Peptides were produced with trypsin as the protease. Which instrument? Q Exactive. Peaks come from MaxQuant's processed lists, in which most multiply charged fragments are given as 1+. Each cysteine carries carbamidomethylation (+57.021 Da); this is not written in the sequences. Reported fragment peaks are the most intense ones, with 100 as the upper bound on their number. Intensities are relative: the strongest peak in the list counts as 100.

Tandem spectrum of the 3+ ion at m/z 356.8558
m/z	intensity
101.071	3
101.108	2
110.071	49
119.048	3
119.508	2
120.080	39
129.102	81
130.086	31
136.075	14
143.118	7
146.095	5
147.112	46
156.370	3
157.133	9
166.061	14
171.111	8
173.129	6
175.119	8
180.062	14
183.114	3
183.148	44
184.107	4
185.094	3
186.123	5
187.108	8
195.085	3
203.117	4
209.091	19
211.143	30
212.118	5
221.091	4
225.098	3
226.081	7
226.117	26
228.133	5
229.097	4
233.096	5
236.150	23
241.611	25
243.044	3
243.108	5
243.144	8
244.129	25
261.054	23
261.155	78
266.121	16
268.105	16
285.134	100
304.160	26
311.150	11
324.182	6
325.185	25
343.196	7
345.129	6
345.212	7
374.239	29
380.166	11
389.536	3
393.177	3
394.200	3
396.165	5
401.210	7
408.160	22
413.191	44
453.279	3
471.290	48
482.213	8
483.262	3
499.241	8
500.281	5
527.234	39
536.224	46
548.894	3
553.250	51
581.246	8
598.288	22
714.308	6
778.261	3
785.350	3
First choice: FHQNAPLNK
Confidence: 0.90
Chemical formula: C48H73N15O13 | Mass error: -5.3 ppm | Intensity explained: 61% | Measured neutral mass: 1067.546 Da | Order not shown by the fragments: F1-H2
Peaks accounted for: immonium Q = 101.071, immonium K = 101.108, immonium H = 110.071, immonium F = 120.080, y1-H2O = 129.102, y1-NH3 = 130.086, y1 = 147.112, int PL-CO = 183.148, int PL = 211.143, int LN = 228.133, y4(2+) = 236.150, int QN = 243.108, y2-H2O = 243.144, y2-NH3 = 244.129, y2 = 261.155, int HQ = 266.121, b2 = 285.134, int PLN = 325.185, y3 = 374.239, int HQN = 380.166, b3-NH3 = 396.165, b3 = 413.191, y4-H2O = 453.279, y4 = 471.290, a4 = 499.241, b4 = 527.234, b5-NH3 = 581.246